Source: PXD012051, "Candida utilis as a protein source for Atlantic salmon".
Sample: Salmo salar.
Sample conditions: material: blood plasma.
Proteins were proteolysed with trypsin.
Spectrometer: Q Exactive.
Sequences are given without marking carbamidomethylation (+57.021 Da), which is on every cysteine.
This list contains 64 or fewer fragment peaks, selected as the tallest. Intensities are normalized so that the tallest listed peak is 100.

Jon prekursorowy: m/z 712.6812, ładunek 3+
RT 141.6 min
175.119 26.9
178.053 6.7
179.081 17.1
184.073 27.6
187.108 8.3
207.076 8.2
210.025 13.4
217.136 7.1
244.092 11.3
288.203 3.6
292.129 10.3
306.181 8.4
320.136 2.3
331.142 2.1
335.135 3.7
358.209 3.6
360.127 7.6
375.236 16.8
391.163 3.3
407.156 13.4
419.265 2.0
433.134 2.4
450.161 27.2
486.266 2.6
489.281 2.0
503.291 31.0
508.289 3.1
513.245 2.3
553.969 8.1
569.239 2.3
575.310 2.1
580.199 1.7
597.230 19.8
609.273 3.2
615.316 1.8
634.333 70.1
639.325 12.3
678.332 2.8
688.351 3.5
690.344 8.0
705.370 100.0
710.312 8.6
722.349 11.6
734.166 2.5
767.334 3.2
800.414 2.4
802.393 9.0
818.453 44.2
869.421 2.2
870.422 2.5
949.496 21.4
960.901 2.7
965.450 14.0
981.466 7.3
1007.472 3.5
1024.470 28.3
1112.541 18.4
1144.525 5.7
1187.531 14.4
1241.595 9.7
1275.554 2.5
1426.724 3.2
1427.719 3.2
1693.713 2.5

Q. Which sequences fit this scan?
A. [+43.0058]-YQDFLGKEYMIAMQSLR
Reliability: 90%

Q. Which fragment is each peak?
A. 705.370 -> y6, 634.333 -> y5, 818.453 -> y7, 503.291 -> y4, 1024.470 -> b8, 450.161 -> b3, 175.119 -> y1, 949.496 -> y8, 597.230 -> b4, 179.081 -> a1, 375.236 -> y3, 1187.531 -> b9, 244.092 -> internal QD, 1241.595 -> y10, 710.312 -> b5, 207.076 -> b1, 981.466 -> b16++, 335.135 -> b2, 358.209 -> y3-NH3, 288.203 -> y2, 391.163 -> internal QDF, 1427.719 -> y12 isotope, 767.334 -> b6, 1426.724 -> y12, 486.266 -> y4-NH3, 433.134 -> b3-NH3, 331.142 -> internal AMQ, 580.199 -> b4-NH3